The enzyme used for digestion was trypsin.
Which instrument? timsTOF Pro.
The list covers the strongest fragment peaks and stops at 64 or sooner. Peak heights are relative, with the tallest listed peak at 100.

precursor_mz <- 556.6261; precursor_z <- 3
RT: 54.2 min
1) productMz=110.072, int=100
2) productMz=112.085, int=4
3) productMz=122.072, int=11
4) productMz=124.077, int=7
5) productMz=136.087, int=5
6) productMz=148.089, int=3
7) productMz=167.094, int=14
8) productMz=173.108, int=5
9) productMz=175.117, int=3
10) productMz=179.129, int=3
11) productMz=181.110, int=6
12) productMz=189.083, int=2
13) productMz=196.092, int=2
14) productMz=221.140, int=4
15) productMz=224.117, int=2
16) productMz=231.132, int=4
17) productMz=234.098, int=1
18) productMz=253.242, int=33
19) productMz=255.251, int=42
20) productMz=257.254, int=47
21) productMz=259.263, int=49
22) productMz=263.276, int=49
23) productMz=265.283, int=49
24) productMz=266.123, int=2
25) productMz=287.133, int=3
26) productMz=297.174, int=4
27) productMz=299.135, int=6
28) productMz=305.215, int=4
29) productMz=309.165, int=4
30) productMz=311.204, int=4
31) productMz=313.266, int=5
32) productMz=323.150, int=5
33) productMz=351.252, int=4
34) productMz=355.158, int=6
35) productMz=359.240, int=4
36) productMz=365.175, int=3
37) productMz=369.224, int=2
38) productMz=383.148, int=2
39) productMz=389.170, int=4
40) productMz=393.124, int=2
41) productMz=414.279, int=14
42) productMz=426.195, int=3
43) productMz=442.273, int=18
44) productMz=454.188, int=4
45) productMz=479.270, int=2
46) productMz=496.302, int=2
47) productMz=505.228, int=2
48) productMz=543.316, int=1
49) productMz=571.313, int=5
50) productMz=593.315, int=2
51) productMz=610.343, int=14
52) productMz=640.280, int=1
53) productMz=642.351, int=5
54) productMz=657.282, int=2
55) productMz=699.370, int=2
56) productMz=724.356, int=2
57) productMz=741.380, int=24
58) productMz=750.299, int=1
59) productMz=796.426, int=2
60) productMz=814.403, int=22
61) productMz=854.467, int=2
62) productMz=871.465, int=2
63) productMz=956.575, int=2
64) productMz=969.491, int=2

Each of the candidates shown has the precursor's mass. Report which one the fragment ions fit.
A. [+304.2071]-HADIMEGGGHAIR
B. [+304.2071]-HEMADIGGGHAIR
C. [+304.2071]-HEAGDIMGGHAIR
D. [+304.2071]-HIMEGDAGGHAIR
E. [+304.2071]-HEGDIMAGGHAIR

Pick C, [+304.2071]-HEAGDIMGGHAIR.

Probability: 99%
Assignments: 110.072 -> H immonium, 175.117 -> y1, 266.123 -> int(GHA), 305.215 -> intact tag, 359.240 -> y3, 383.148 -> int(MGGH), 414.279 -> a1, 442.273 -> b1, 479.270 -> y4-NH3, 496.302 -> y4, 543.316 -> a2, 571.313 -> b2, 593.315 -> y6-NH3, 610.343 -> y6, 642.351 -> b3, 699.370 -> b4, 724.356 -> y7-NH3, 741.380 -> y7, 814.403 -> b5, 854.467 -> y8, 969.491 -> y9